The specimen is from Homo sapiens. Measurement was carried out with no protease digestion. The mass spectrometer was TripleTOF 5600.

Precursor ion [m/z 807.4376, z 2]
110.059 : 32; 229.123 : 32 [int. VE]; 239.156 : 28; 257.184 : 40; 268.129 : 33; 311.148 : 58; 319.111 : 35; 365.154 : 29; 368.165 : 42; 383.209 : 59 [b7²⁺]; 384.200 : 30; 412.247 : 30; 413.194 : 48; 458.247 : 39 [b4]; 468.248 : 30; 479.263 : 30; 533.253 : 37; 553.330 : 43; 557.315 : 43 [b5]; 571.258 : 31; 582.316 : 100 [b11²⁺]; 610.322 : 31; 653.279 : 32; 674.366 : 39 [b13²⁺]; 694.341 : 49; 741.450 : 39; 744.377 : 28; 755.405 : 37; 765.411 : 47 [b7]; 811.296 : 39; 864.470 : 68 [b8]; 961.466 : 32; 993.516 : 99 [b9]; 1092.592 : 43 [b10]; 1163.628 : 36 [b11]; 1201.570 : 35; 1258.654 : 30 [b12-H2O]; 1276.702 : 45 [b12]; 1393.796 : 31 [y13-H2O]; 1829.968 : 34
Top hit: DSRVVHAVEVALATF
Confidence: 99%
Modified residues: none | Molecular formula: C72H116N20O22 | Matched intensity: 43% | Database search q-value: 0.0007 | From protein: Alpha-2-HS-glycoprotein (AHSG, P12763) | Taxon: Bos taurus | Order not shown by the fragments: D1-V4, H6-A7, T14-F15